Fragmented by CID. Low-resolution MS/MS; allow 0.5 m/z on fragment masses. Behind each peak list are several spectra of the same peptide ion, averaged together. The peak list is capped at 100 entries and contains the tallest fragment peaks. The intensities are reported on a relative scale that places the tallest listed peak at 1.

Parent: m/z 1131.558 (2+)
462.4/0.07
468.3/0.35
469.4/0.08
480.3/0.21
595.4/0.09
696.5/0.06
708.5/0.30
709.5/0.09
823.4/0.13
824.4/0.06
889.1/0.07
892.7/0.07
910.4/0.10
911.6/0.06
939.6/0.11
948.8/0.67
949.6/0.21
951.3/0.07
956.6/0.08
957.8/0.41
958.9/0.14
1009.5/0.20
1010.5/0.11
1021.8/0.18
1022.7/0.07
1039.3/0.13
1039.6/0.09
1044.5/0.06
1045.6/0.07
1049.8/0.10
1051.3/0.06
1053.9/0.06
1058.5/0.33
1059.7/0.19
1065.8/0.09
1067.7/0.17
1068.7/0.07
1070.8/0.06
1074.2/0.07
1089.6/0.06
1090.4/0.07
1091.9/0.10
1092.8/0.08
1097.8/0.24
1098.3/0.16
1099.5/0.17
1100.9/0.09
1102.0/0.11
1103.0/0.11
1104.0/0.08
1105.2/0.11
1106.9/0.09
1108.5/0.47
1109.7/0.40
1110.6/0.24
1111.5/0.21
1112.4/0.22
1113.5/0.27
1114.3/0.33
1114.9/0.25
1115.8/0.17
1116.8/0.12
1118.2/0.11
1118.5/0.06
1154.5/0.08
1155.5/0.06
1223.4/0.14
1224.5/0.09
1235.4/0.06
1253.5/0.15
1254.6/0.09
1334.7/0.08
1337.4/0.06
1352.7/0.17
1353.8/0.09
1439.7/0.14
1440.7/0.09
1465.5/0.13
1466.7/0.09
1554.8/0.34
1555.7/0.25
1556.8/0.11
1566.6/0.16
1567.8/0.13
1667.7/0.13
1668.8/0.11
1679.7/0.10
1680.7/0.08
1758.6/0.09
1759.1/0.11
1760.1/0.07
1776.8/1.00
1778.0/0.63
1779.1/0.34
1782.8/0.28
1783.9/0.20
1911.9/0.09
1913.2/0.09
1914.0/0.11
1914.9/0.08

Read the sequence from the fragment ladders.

The precursor ion at m/z 1131.558 carries charge 2+, so its neutral mass is 2261.101 Da.

y series, C-terminal residue first, counted from water plus a proton (19.018):
y(n) 480.3: +461.3 = a gap that this step does not resolve
y(n) 595.4: +115.1 = D
y(n) 708.5: +113.1 = L/I
y(n) 823.4: +114.9 = D
y(n) 1009.5: +186.1 = W
y(n) 1108.5: +99.0 = V
y(n) 1223.4: +114.9 = D
y(n) 1352.7: +129.3 = E
y(n) 1465.5: +112.8 = L/I
y(n) 1566.6: +101.1 = T
y(n) 1679.7: +113.1 = L/I
y(n) 1776.8: +97.1 = P
Whole peptide (MH+) minus the last y ion: 485.3 = a gap that this step does not resolve

b series, reading in from the N-terminus, initial value a proton (1.007):
b(n) 696.5: +695.5 = a gap that this step does not resolve
b(n) 910.4: +213.9 = possibly D + V, or L/I + T (order not shown)
b(n) 1039.6: +129.2 = E
b(n) 1154.5: +114.9 = D
b(n) 1253.5: +99.0 = V
b(n) 1439.7: +186.2 = W
b(n) 1554.8: +115.1 = D
b(n) 1667.7: +112.9 = L/I
b(n) 1782.8: +115.1 = D
b(n) 1911.9: +129.1 = E
Step from the final b ion to the whole peptide (MH+ - H2O): 332.2 = a gap that this step does not resolve

Result: [485.3]PLTLEDVWDLDE[332.2], incomplete where a mass is shown. L is written for L/I.

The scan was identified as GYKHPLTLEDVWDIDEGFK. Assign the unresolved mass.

485.3: GYKH, 485.239 by calculation
332.2: GFK, 332.185 by calculation
Total: 2261.100 Da calculated, 2261.101 Da from the precursor.

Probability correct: 0.99
Interpreted peaks:
* 462.4 = y4-H2O
* 468.3 = b4-H2O
* 480.3 = y4
* 595.4 = y5
* 696.5 = b6
* 708.5 = y6
* 709.5 = y6 13C
* 823.4 = y7
* 824.4 = y7 13C
* 889.1 = y15^2
* 892.7 = b8-H2O
* 910.4 = b8
* 911.6 = b8 13C
* 956.6 = b16^2
* 957.8 = y16^2
* 1009.5 = y8
* 1010.5 = y8 13C
* 1039.6 = b9
* 1058.5 = b18^2
* 1090.4 = y9-H2O
* 1103.0 = y18^2
* 1108.5 = y9
* 1109.7 = y9 13C
* 1154.5 = b10
* 1155.5 = b10 13C
* 1223.4 = y10
* 1224.5 = y10 13C
* 1253.5 = b11
* 1254.6 = b11 13C
* 1334.7 = y11-H2O
* 1352.7 = y11
* 1353.8 = y11 13C
* 1439.7 = b12
* 1440.7 = b12 13C
* 1465.5 = y12
* 1466.7 = y12 13C
* 1554.8 = b13
* 1555.7 = b13 13C
* 1566.6 = y13
* 1667.7 = b14
* 1668.8 = b14 13C
* 1679.7 = y14
* 1680.7 = y14 13C
* 1776.8 = y15
* 1778.0 = y15 13C
* 1782.8 = b15
* 1783.9 = b15 13C
* 1911.9 = b16